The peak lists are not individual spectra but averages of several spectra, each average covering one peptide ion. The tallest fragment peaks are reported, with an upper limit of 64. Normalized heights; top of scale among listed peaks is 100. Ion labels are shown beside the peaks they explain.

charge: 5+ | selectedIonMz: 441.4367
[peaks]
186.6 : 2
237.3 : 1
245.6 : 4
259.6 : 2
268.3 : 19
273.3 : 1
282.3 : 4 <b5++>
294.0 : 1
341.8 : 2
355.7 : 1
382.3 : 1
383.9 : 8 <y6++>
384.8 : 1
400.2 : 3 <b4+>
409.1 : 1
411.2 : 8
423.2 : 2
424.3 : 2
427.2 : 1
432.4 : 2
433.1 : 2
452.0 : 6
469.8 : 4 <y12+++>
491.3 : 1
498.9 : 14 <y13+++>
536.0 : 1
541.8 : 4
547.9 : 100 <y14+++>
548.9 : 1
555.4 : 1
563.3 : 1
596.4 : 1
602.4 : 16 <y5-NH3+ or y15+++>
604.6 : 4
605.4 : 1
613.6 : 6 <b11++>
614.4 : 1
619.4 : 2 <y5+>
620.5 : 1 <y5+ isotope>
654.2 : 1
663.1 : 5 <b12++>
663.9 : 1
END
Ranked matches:
  GKTLYFSHGFSVIFKDQTK: high
Formula: C104H155N25O28
Share of listed intensity explained: 67%
Backbone bonds with an ion: 8 of 18
Organism: Schizosaccharomyces pombe
Order not shown by the fragments: G1-L4, H8-S11, K15-K19

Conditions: Sample: Schizosaccharomyces pombe. Ions fragmented via CID. Fragment tolerance: 0.5 m/z.